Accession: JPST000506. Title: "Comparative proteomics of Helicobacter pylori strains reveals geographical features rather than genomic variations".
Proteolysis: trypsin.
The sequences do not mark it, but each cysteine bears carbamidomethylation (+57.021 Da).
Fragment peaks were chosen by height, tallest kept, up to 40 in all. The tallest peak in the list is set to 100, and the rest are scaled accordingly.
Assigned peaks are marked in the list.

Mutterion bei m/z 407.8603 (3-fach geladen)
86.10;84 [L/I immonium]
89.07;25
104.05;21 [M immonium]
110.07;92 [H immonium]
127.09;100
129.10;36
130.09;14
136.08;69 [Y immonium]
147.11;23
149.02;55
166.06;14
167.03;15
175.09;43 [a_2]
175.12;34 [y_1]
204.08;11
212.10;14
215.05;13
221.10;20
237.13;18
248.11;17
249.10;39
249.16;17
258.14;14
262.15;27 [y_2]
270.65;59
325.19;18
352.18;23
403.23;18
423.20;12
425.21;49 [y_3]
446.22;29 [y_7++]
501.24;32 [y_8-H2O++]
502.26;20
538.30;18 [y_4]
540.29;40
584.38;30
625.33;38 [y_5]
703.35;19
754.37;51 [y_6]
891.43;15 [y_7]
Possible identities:
  AMQHESLYSR, 0.99
Modifications: none; Formula: C51H80N16O17S; Precursor mass error: -1.4 ppm; From protein: Urease accessory protein UreF (ureF, Q09065); Residues: 241-250; Taxon: Helicobacter pylori; Measured neutral mass: 1220.559 Da; Stretches of unproven order: A1-Q3